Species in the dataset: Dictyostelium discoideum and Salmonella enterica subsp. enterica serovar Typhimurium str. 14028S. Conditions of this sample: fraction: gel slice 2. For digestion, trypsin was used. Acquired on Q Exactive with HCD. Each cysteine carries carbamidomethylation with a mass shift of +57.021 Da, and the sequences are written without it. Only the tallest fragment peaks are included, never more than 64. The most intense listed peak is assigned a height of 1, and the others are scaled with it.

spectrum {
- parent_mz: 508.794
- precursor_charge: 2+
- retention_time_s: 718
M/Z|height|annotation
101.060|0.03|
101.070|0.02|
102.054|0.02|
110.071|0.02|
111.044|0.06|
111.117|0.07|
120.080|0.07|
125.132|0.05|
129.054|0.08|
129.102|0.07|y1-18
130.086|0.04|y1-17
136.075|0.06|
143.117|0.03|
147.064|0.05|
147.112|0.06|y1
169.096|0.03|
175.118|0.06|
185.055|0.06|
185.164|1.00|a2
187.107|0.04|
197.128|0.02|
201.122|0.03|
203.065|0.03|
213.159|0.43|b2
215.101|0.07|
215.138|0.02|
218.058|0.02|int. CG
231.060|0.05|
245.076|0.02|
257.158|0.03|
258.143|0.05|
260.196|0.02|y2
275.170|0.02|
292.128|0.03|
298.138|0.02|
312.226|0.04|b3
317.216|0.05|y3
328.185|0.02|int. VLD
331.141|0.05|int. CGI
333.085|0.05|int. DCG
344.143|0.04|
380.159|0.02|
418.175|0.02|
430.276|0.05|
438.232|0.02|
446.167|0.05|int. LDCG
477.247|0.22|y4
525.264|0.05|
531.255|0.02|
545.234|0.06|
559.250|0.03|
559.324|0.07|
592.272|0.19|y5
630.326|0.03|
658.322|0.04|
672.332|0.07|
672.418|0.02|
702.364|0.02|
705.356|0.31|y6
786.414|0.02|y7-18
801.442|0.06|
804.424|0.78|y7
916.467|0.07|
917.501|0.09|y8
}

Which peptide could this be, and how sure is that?
VIVLDCGIK (firm)

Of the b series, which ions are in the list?
b2 and b3.

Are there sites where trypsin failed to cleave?
Missed cleavages: none.

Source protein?
Multifunctional protein pyr1-3 (pyr1-3, P20054, Dictyostelium discoideum), residues 197 to 205.